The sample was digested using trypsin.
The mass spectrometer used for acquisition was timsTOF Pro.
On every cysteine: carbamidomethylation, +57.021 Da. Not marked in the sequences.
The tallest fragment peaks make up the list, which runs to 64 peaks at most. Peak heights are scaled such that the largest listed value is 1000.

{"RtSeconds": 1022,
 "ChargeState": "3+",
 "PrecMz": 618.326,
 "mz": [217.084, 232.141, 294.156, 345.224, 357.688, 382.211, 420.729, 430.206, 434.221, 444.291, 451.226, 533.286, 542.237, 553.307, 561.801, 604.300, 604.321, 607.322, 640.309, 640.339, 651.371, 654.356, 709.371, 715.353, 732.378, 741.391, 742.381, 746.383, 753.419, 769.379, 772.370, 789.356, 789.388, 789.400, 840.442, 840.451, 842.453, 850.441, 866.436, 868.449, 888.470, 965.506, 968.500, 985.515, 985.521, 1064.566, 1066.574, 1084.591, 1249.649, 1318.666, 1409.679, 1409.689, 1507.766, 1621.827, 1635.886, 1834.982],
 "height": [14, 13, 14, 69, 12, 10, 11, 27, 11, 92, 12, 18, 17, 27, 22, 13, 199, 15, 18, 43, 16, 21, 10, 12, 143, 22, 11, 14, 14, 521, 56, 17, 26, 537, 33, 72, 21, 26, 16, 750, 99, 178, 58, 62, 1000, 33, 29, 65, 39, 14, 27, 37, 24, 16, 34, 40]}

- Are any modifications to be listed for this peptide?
  Modifications to report: none.

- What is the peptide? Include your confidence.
  DTGRPIEVPVGQCVLGR
P(correct): 99%
Other possibilities: none close

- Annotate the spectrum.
  y2 (232.141) | y3 (345.224) | y4 (444.291) | y5 (604.321) | y6 (732.378) | y7 (789.400) | y8 (888.470) | y9 (985.521) | y10 (1084.591) | y11^2+ (607.322) | b2 (217.084) | b4 (430.206) | b6 (640.339) | b7 (769.379) | b8 (868.449) | b9 (965.506) | b10 (1064.566) | b12 (1249.649) | b13 (1409.689) | b15 (1621.827) | y5-NH3^2+ (294.156) | y6-NH3 (715.353) | y7-NH3 (772.370) | y9-NH3 (968.500) | b8-H2O (850.441) | a7 (741.391) | a8 (840.451) | PVGQC internal (542.237)

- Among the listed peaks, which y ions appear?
  y2, y3, y4, y5, y6, y7, y8, y9, y10 and y11.

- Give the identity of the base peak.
  The ion y9 gives the peak at m/z 985.521; it corresponds to the last 9 residues (PVGQCVLGR), charge 1+.